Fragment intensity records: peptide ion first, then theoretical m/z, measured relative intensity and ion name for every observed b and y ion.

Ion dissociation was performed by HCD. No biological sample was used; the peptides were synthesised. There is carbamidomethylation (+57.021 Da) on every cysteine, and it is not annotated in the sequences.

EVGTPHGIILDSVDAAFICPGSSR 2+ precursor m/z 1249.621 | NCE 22
1) 503.257 : 49 y5
2) 621.299 : 28 b6
3) 663.288 : 67 y6
4) 791.405 : 34 b8
5) 904.489 : 28 b9
6) 923.440 : 38 y8
7) 994.477 : 17 y9
8) 1017.573 : 30 b10
9) 1056.531 : 100 y20++
10) 1065.515 : 49 y10
11) 1132.600 : 30 b11
12) 1135.565 : 26 y22++
13) 1180.542 : 21 y11
14) 1366.642 : 43 y13
15) 1433.727 : 30 b14
16) 1481.669 : 17 y14
17) 1575.801 : 16 b16
18) 1594.753 : 19 y15

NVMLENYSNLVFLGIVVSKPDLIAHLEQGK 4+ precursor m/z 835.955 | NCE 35
1) 147.113 : 11 y1
2) 204.134 : 7 y2
3) 214.119 : 100 b2
4) 231.121 : 5 y4++
5) 299.171 : 3 y8+++
6) 332.193 : 13 y3
7) 345.159 : 59 b3
8) 458.243 : 13 b4
9) 461.235 : 16 y4
10) 545.314 : 6 y15+++
11) 562.309 : 3 y10++
12) 574.320 : 17 y5
13) 587.286 : 9 b5
14) 610.835 : 10 y11++
15) 674.883 : 8 y12++
16) 701.329 : 4 b6
17) 711.378 : 17 y6
18) 718.399 : 12 y13++
19) 767.933 : 15 y14++
20) 782.416 : 21 y7
21) 817.467 : 21 y15++
22) 864.392 : 4 b7
23) 874.009 : 8 y16++
24) 895.500 : 8 y8
25) 902.520 : 38 y17++
26) 959.062 : 13 y18++
27) 1008.584 : 10 y9
28) 1032.596 : 29 y19++
29) 1082.130 : 15 y20++
30) 1123.611 : 4 y10
31) 1138.672 : 4 y21++
32) 1195.694 : 5 y22++
33) 1220.663 : 53 y11
34) 1239.210 : 8 y23++
35) 1348.758 : 7 y12
36) 1435.790 : 18 y13
37) 1534.859 : 8 y14
38) 1633.927 : 6 y15

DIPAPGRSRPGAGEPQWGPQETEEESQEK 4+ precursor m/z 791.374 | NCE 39
1) 147.113 : 20 y1
2) 229.118 : 10 b2
3) 276.155 : 23 y2
4) 326.171 : 9 b3
5) 404.214 : 13 y3
6) 491.246 : 59 y4
7) 616.828 : 11 b13++
8) 620.289 : 34 y5
9) 681.350 : 60 b14++
10) 729.876 : 14 b15++
11) 749.331 : 32 y6
12) 793.905 : 100 b16++
13) 794.416 : 96 b8
14) 878.374 : 24 y7
15) 886.945 : 14 b17++
16) 915.456 : 38 b18++
17) 979.421 : 41 y8
18) 1108.464 : 21 y9
19) 1236.523 : 6 y10
20) 1333.575 : 11 y11
21) 1390.597 : 8 y12

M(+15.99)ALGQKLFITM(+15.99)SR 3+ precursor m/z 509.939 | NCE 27
1) 175.119 : 16 y1
2) 219.080 : 46 b2
3) 255.621 : 7 y4++
4) 262.151 : 5 y2
5) 312.163 : 4 y5++
6) 323.173 : 4 b6++
7) 332.164 : 28 b3
8) 379.715 : 7 b7++
9) 385.697 : 6 y6++
10) 409.186 : 11 y3
11) 442.239 : 3 y7++
12) 453.249 : 7 b8++
13) 506.286 : 16 y8++
14) 509.791 : 80 b9++
15) 517.244 : 8 b5
16) 560.315 : 5 b10++
17) 570.316 : 3 y9++
18) 598.826 : 91 y10++
19) 623.318 : 57 y5
20) 633.833 : 3 b11++
21) 645.339 : 13 b6
22) 655.368 : 100 y11++
23) 690.887 : 36 y12++
24) 758.423 : 12 b7
25) 770.387 : 60 y6
26) 883.471 : 19 y7
27) 905.491 : 12 b8
28) 1011.566 : 4 y8

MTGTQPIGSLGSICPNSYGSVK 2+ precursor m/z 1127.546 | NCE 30
1) 147.113 : 15 y1
2) 233.095 : 45 b2
3) 390.235 : 22 y4
4) 391.165 : 21 b4
5) 519.223 : 27 b5
6) 616.276 : 14 b6
7) 640.330 : 23 y6
8) 851.426 : 100 y8
9) 868.438 : 20 y17++
10) 1011.456 : 79 y9
11) 1124.541 : 17 y10
12) 1268.594 : 27 y12
13) 1525.732 : 52 y15
14) 1735.868 : 26 y17

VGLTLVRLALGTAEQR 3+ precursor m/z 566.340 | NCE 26
1) 157.097 : 9 b2
2) 175.119 : 2 y1
3) 270.181 : 8 b3
4) 302.656 : 2 y5++
5) 303.178 : 8 y2
6) 370.245 : 2 b7++
7) 371.229 : 6 b4
8) 387.709 : 2 y7++
9) 426.787 : 2 b8++
10) 432.220 : 5 y3
11) 462.305 : 5 b9++
12) 503.257 : 10 y4
13) 557.820 : 7 y10++
14) 604.305 : 8 y5
15) 607.354 : 35 y11++
16) 661.326 : 41 y6
17) 663.896 : 50 y12++
18) 714.420 : 100 y13++
19) 761.951 : 7 b15++
20) 770.962 : 35 y14++
21) 774.410 : 21 y7
22) 799.473 : 90 y15++
23) 845.448 : 3 y8
24) 923.604 : 9 b9
25) 1036.688 : 3 b10

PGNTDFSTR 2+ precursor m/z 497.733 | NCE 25
1) 155.081 : 32 b2
2) 175.119 : 5 y1
3) 269.124 : 25 b3
4) 276.167 : 3 y2
5) 363.199 : 15 y3
6) 363.674 : 1 y6++
7) 370.172 : 11 b4
8) 420.696 : 3 y7++
9) 485.199 : 30 b5
10) 510.267 : 57 y4
11) 625.294 : 39 y5
12) 632.267 : 3 b6
13) 719.299 : 1 b7
14) 726.342 : 36 y6
15) 820.347 : 1 b8
16) 840.385 : 53 y7
17) 897.406 : 100 y8

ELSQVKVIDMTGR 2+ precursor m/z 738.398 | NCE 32
1) 175.119 : 10 y1
2) 232.140 : 10 y2
3) 243.134 : 9 b2
4) 333.188 : 5 y3
5) 458.225 : 9 b4
6) 460.255 : 7 y8++
7) 464.229 : 47 y4
8) 557.293 : 8 b5
9) 579.255 : 19 y5
10) 617.335 : 48 y11++
11) 673.877 : 22 y12++
12) 692.340 : 50 y6
13) 784.456 : 7 b7
14) 791.408 : 62 y7
15) 919.503 : 100 y8
16) 1012.567 : 8 b9
17) 1018.571 : 51 y9
18) 1233.662 : 21 y11

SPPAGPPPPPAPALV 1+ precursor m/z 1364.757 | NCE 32
1) 185.092 : 4 b2
2) 231.170 : 1 y2
3) 282.145 : 4 b3
4) 399.260 : 13 y4
5) 410.203 : 6 b5
6) 470.297 : 1 y5
7) 507.256 : 17 b6
8) 567.350 : 10 y6
9) 604.309 : 28 b7
10) 664.403 : 71 y7
11) 701.362 : 21 b8
12) 761.456 : 100 y8
13) 798.414 : 7 b9
14) 858.508 : 100 y9
15) 955.561 : 50 y10
16) 966.504 : 19 b11
17) 1012.583 : 11 y11
18) 1063.557 : 1 b12
19) 1134.594 : 2 b13
20) 1180.672 : 4 y13
21) 1247.678 : 2 b14
22) 1277.725 : 11 y14

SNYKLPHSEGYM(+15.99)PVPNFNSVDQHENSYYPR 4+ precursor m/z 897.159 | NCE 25
1) 175.119 : 5 y1
2) 202.082 : 19 b2
3) 272.172 : 12 y2
4) 365.146 : 6 b3
5) 435.235 : 5 y3
6) 533.241 : 5 y8++
7) 597.270 : 4 y9++
8) 606.325 : 16 b5
9) 638.801 : 10 b11++
10) 656.294 : 17 y16+++
11) 685.330 : 8 y5
12) 704.318 : 6 y11++
13) 712.319 : 40 b12++
14) 721.668 : 4 y18+++
15) 760.846 : 7 b13++
16) 798.367 : 6 b21+++
17) 799.373 : 7 y6
18) 810.380 : 32 b14++
19) 840.436 : 8 b7
20) 878.390 : 9 y14++
21) 928.416 : 9 y7
22) 983.938 : 100 y16++
23) 989.462 : 7 b17++
24) 1056.511 : 6 b9
25) 1065.475 : 6 y8
26) 1074.496 : 7 y27+++
27) 1081.998 : 36 y18++
28) 1113.532 : 6 b10
29) 1193.533 : 8 y9
30) 1423.631 : 7 b12

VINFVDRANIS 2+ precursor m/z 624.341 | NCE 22
1) 106.050 : 4 y1
2) 213.160 : 95 b2
3) 219.134 : 34 y2
4) 327.203 : 54 b3
5) 333.177 : 5 y3
6) 404.214 : 3 y4
7) 422.737 : 1 b7++
8) 458.256 : 3 b8++
9) 461.243 : 2 y8++
10) 474.271 : 26 b4
11) 515.277 : 100 b9++
12) 518.265 : 26 y9++
13) 560.315 : 7 y5
14) 571.819 : 80 b10++
15) 573.340 : 10 b5
16) 574.807 : 10 y10++
17) 675.342 : 34 y6
18) 688.366 : 2 b6
19) 774.410 : 43 y7
20) 844.468 : 5 b7
21) 915.505 : 10 b8
22) 921.479 : 28 y8
23) 1029.548 : 54 b9
24) 1035.522 : 87 y9
25) 1142.632 : 2 b10
26) 1148.606 : 3 y10

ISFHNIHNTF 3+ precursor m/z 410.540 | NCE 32
1) 166.086 : 100 y1
2) 201.123 : 12 b2
3) 267.134 : 18 y2
4) 441.714 : 18 y7++
5) 482.243 : 8 b8++
6) 518.236 : 17 y4
7) 558.765 : 11 y9++
8) 599.294 : 38 b5
9) 631.320 : 4 y5
10) 712.378 : 6 b6
11) 745.363 : 10 y6
12) 882.422 : 11 y7